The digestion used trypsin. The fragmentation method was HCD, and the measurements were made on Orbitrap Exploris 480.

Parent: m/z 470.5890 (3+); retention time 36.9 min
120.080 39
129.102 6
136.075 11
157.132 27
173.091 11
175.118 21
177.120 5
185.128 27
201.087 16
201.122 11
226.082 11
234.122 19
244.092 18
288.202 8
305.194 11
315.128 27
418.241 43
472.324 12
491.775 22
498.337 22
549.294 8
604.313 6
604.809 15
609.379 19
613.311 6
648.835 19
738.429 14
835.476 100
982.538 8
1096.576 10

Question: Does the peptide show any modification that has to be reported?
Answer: None.

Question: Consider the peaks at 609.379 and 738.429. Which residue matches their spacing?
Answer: For a gap of 129.050, the match is glutamate (E), with residue mass 129.043.

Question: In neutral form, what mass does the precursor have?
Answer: Result 1408.745 Da; calc: (m/z − 1.00728) × 3.

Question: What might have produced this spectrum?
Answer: {"IAENFPEHALLR": 0.99}

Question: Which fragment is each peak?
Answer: 175.12 y1 | 288.20 y2 | 472.32 y4 | 609.38 y5 | 305.19 y5^2+ | 738.43 y6 | 835.48 y7 | 418.24 y7^2+ | 982.54 y8 | 491.78 y8^2+ | 1096.58 y9 | 613.31 y10^2+ | 648.84 y11^2+ | 185.13 b2 | 604.31 y10-18^2+ | 604.81 y10-17^2+ | 157.13 a2 | 173.09 int. AE-28 | 201.09 int. AE | 226.08 int. EN-18 | 244.09 int. EN | 315.13 int. AEN | 120.08 immonium F

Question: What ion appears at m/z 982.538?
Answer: The signal at m/z 982.538 is annotated y8: the last 8 residues (FPEHALLR), charge 1+.

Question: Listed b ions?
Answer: b2.

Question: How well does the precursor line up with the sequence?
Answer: Since the calculated m/z is 470.5894, the error works out to -0.8 ppm.